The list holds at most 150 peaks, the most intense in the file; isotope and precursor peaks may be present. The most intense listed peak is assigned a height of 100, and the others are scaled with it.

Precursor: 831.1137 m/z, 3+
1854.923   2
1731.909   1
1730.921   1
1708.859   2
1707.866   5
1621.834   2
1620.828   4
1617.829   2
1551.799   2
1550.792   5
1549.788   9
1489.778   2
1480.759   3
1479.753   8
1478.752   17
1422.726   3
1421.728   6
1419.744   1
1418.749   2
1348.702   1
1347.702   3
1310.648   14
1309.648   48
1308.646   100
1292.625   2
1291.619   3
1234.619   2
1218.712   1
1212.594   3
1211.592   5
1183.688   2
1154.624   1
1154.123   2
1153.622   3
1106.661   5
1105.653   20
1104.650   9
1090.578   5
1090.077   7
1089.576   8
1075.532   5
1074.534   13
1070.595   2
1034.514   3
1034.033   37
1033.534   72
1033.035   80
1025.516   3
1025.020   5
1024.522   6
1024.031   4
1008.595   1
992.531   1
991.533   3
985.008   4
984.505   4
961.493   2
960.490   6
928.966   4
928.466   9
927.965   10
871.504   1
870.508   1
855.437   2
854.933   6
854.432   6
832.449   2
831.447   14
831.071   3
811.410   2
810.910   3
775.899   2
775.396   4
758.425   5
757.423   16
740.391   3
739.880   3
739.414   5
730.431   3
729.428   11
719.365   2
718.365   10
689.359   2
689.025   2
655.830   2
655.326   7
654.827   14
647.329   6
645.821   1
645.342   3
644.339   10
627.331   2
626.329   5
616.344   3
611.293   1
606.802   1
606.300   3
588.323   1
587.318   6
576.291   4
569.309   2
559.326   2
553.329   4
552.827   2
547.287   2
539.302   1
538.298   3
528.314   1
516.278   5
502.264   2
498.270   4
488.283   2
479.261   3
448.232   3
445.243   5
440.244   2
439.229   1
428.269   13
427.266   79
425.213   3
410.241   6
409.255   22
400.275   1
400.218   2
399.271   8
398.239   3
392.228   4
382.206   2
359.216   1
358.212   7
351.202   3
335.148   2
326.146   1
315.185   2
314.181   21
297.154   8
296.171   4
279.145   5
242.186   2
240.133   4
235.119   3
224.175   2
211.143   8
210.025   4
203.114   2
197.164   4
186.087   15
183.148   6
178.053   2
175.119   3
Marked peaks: 175.119 y1; 183.148 IP-CO internal; 186.087 b2; 211.143 IP internal; 235.119 PH internal; 242.186 KI internal; 296.171 b3-H2O; 297.154 b3-NH3; 314.181 b3; 315.185 b3 isotope; 335.148 y2; 358.212 PLF internal; 359.216 PLF internal isotope; 399.271 a4; 400.275 a4 isotope; 409.255 b4-H2O; 410.241 b4-NH3; 427.266 b4; 428.269 b4 isotope; 445.243 PLFS internal; 448.232 y3; 516.278 PLFSA internal; 576.291 y4; 587.318 PLFSAA internal; 588.323 PLFSAA internal isotope; 606.300 y10++; 606.802 y10++ isotope; 645.821 y11-H2O++; 647.329 y5; 654.827 y11++; 655.326 y11++ isotope; 655.830 y11++ 2nd isotope; 718.365 y6; 719.365 y6 isotope; 739.880 y13++; 775.396 y14++; 775.899 y14++ isotope; 810.910 y15++; 811.410 y15++ isotope; 854.432 y16++; 854.933 y16++ isotope; 855.437 y16++ 2nd isotope; 927.965 y17++; 928.466 y17++ isotope; 928.966 y17++ 2nd isotope; 960.490 y8; 961.493 y8 isotope; 984.505 y18++; 985.008 y18++ isotope; 1024.031 y19-H2O++; 1024.522 y19-NH3++; 1025.020 y19-NH3++ isotope; 1025.516 y19-NH3++ 2nd isotope; 1033.035 y19++; 1033.534 y19++ isotope; 1034.033 y19++ 2nd isotope; 1070.595 b11; 1074.534 y9; 1075.532 y9 isotope; 1089.576 y20++; 1090.077 y20++ isotope; 1090.578 y20++ 2nd isotope; 1153.622 y21++; 1154.123 y21++ isotope; 1154.624 y21++ 2nd isotope; 1183.688 b12; 1211.592 y10; 1212.594 y10 isotope; 1291.619 y11-NH3; 1292.625 y11-NH3 isotope; 1308.646 y11; 1309.648 y11 isotope; 1310.648 y11 2nd isotope; 1421.728 y12; 1422.726 y12 isotope; 1478.752 y13; 1479.753 y13 isotope; 1480.759 y13 2nd isotope; 1549.788 y14; 1550.792 y14 isotope; 1551.799 y14 2nd isotope; 1620.828 y15; 1621.834 y15 isotope; 1707.866 y16; 1708.859 y16 isotope; 1854.923 y17
Leading candidate: GQKIPLFSAAGLPHNEIAAQIC(+57.02)R [very high, 99%]
Modified residues: carbamidomethylation on C22; Calculated monoisotopic mass: 2490.3165 Da; Intensity explained: 79%; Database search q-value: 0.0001; Order taken from the database: G1-Q2, E16-I17

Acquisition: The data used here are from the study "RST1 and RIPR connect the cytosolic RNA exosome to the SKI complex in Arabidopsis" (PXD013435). Species: Arabidopsis thaliana. Flower buds lysed in Tris/NaCl/Triton buffer; anti-GFP (or anti-HA control) magnetic microbead IP on MACS columns; on-bead elution, trypsin digestion; nanoLC-MS/MS on EASY-nLC 1000 with Q Exactive Plus. The peptides result from digestion with trypsin.